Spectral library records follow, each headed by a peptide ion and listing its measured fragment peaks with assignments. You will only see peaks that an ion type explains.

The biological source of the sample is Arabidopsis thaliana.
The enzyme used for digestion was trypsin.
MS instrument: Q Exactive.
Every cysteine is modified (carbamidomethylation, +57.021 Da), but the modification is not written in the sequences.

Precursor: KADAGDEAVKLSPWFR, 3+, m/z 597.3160
1. 467.268 16 (y7++)
2. 591.311 30 (prec-H2O+++)
3. 605.320 46 (y4+)
4. 674.339 8 (y5-H2O+)
5. 692.353 86 (y5+)
6. 738.387 22 (y13++)
7. 758.331 34 (b8+)
8. 795.902 54 (y14++)
9. 805.436 100 (y6+)
10. 831.424 63 (y15++)
11. 857.401 33 (b9+)
12. 933.533 78 (y7+)
13. 1032.602 30 (y8+)
Conf.: 0.99

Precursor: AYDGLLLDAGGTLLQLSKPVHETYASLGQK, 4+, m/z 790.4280
1. 603.347 6 (y6+)
2. 633.324 6 (b6+)
3. 665.343 10 (y12++)
4. 729.404 7 (y13++)
5. 772.914 19 (y14++)
6. 805.094 20 (y23+++)
7. 829.456 16 (y15++)
8. 867.471 10 (y8+)
9. 884.974 18 (y16-NH3++)
10. 893.480 26 (y16++)
11. 950.027 38 (y17++)
12. 996.501 7 (y9+)
13. 1085.605 19 (y20++)
14. 1114.119 54 (y21++)
15. 1133.572 9 (y10+)
16. 1149.636 31 (y22++)
17. 1207.149 100 (y23++)
18. 1329.684 56 (y12+)
Conf.: 0.99